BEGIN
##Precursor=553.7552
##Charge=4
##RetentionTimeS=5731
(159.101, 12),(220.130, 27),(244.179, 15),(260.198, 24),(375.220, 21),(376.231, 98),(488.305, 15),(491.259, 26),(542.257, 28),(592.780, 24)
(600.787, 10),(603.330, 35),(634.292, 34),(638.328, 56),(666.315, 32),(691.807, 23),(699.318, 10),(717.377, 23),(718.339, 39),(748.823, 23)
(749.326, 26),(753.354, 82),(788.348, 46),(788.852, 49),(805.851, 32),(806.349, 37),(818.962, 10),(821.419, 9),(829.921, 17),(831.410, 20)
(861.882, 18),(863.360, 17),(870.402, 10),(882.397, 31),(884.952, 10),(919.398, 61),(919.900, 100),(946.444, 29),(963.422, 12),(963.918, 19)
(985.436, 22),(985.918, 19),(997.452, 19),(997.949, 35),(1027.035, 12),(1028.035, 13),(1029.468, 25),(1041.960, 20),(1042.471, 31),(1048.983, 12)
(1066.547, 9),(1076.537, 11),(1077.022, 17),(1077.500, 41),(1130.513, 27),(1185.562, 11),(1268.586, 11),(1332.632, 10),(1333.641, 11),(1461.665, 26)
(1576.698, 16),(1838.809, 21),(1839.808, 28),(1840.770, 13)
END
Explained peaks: c_2 (220.130); z_2 (244.179); y_2 (260.198); z_3 (375.220); c_3 (376.231); z_4 (488.305); c_4 (491.259); z_9(2+) (542.257); z_10(2+) (592.780); z_5 (603.330); c_10(2+) (634.292); c_5 (638.328); z_11(2+) (666.315); c_11(2+) (691.807); z_6 (717.377); c_12(2+) (748.823); c_12(2+) iso1 (749.326); c_6 (753.354); z_13(2+) (788.348); z_13(2+) iso1 (788.852); c_13(2+) (805.851); c_13(2+) iso1 (806.349); z_7 (831.410); z_14(2+) (861.882); c_14(2+) (863.360); c_7 (882.397); z_15(2+) (919.398); c_15(2+) (919.900); z_8 (946.444); z_16(2+) (997.452); z_16(2+) iso1 (997.949); c_8 (1029.468); c_17(2+) (1041.960); c_17(2+) iso1 (1042.471); c_9 (1130.513); z_10+H (1185.562); z_11+H (1332.632); z_11+H iso1 (1333.641); z_12+H (1461.665); z_13+H (1576.698); c_15 (1838.809); c_15 iso1 (1839.808)
Sequence: TTRDFDEFTHDNNDIMLK (prob. 0.99)
PTMs: none | Precursor mass error: +0.7 ppm | Intensity explained: 80% | Backbone bonds with an ion: 16 of 17 | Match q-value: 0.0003 | Source protein: RIKEN cDNA 2700097O09 gene (2700097O09Rik, Q6PGK3) | Protein positions: 31-48 | Species: Mus musculus | Order taken from the database: none

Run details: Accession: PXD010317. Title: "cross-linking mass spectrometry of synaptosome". This sample is of Mus musculus origin. Sample details: run type: fraction series; strain: C57BL/6; material: cerebellum; extract: synaptosome fraction; treatment: DSSO cross-linking; fraction: SCX fraction 19. Digestion enzyme: trypsin. The mass spectrometer used was LTQ Orbitrap Elite, with ETD as the fragmentation method.